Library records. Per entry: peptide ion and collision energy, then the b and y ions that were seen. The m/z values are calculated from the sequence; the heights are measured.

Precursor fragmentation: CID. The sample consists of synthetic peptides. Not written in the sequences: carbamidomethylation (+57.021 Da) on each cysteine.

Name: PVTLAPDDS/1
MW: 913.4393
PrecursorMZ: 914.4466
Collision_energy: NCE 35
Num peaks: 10
298.176 70 b(3)
411.260 130 b(4)
433.157 490 y(4)
482.297 999 b(5)
504.194 350 y(5)
579.350 40 b(6)
617.278 80 y(6)
694.377 120 b(7)
718.325 140 y(7)
809.404 599 b(8)

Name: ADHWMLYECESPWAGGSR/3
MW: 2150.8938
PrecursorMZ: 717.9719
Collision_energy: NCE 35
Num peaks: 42
262.151 23 y(2)
317.159 12 y(6) 2+
319.172 35 y(3)
324.130 23 b(3)
365.685 395 y(7) 2+
376.194 290 y(4)
377.671 12 b(6) 2+
409.201 174 y(8) 2+
447.231 302 y(5)
459.202 23 b(7) 2+
473.723 23 y(9) 2+
510.210 58 b(4)
523.724 70 b(8) 2+
553.738 128 y(10) 2+
603.739 151 b(9) 2+
618.259 128 y(11) 2+
633.310 256 y(6)
641.250 105 b(5)
668.260 395 b(10) 2+
699.791 186 y(12) 2+
711.776 35 b(11) 2+
730.363 999 y(7)
754.334 232 b(6)
756.333 58 y(13) 2+
760.303 81 b(12) 2+
817.395 500 y(8)
821.853 46 y(14) 2+
853.342 232 b(13) 2+
888.861 441 b(14) 2+
914.893 58 y(15) 2+
917.397 314 b(7)
945.882 58 b(16) 2+
946.438 232 y(9)
983.422 418 y(16) 2+
989.398 70 b(17) 2+
1040.936 12 y(17) 2+
1046.440 221 b(8)
1106.468 93 y(10)
1206.471 46 b(9)
1235.511 23 y(11)
1335.513 70 b(10)
1422.545 116 b(11)

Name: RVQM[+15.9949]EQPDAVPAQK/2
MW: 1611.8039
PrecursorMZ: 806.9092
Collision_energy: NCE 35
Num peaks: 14
443.261 655 y(4)
536.248 17 b(9) 2+
542.330 34 y(5)
613.367 155 y(6)
660.313 52 b(5)
733.856 17 b(13) 2+
788.372 241 b(6)
825.446 69 y(8)
953.505 17 y(9)
1000.452 207 b(8)
1071.489 69 b(9)
1170.557 999 b(10)
1338.647 52 b(12)
1466.706 34 b(13)

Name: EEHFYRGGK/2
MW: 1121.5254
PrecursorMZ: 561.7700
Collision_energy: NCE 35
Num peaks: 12
261.156 30 y(3)
396.151 180 b(3)
417.257 50 y(4)
432.727 999 y(7) 2+
488.717 350 b(8) 2+
497.249 230 y(8) 2+
543.220 529 b(4)
580.320 250 y(5)
727.389 310 y(6)
864.448 40 y(7)
919.406 20 b(7)
976.427 40 b(8)

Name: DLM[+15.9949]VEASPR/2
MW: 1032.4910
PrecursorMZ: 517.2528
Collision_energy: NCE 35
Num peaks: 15
175.119 50 y(1)
229.118 80 b(2)
272.172 340 y(2)
359.204 709 y(3)
376.154 490 b(3)
403.197 999 y(7) 2+
430.241 529 y(4)
459.739 110 y(8) 2+
475.222 360 b(4)
559.283 829 y(5)
604.265 350 b(5)
658.352 999 y(6)
675.302 509 b(6)
762.334 310 b(7)
805.387 370 y(7)

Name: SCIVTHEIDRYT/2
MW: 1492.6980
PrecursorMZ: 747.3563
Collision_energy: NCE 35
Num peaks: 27
248.070 150 b(2)
361.154 250 b(3)
398.695 10 y(6) 2+
439.230 370 y(3)
460.222 80 b(4)
467.225 110 y(7) 2+
470.731 20 b(8) 2+
517.749 100 y(8) 2+
528.245 100 b(9) 2+
554.257 200 y(4)
561.270 50 b(5)
567.283 140 y(9) 2+
606.296 480 b(10) 2+
623.825 310 y(10) 2+
667.341 340 y(5)
687.827 859 b(11) 2+
698.329 150 b(6)
703.840 80 y(11) 2+
796.384 420 y(6)
827.372 250 b(7)
933.442 739 y(7)
940.456 170 b(8)
1034.490 999 y(8)
1055.483 420 b(9)
1133.559 410 y(9)
1211.584 20 b(10)
1246.643 130 y(10)

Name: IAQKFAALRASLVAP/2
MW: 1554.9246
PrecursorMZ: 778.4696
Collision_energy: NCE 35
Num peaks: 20
441.282 10 b(4)
579.343 20 b(11) 2+
588.350 40 b(5)
622.380 10 y(12) 2+
635.885 60 b(12) 2+
659.388 20 b(6)
685.419 390 b(13) 2+
713.430 40 y(7)
720.938 999 b(14) 2+
730.425 40 b(7)
826.515 20 y(8)
843.509 20 b(8)
897.552 20 y(9)
968.589 40 y(10)
999.610 20 b(9)
1070.647 20 b(10)
1115.657 50 y(11)
1157.679 20 b(11)
1270.763 10 b(12)
1369.831 20 b(13)

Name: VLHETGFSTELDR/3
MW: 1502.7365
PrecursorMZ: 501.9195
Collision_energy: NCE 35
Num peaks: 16
290.146 200 y(2)
317.164 400 y(5) 2+
360.680 500 y(6) 2+
392.703 200 b(7) 2+
403.230 999 y(3)
436.219 300 b(8) 2+
486.743 300 b(9) 2+
532.273 699 y(4)
551.264 599 b(10) 2+
577.770 100 y(10) 2+
607.806 100 b(11) 2+
633.320 400 y(5)
637.330 100 b(6)
720.352 200 y(6)
784.399 400 b(7)
871.431 200 b(8)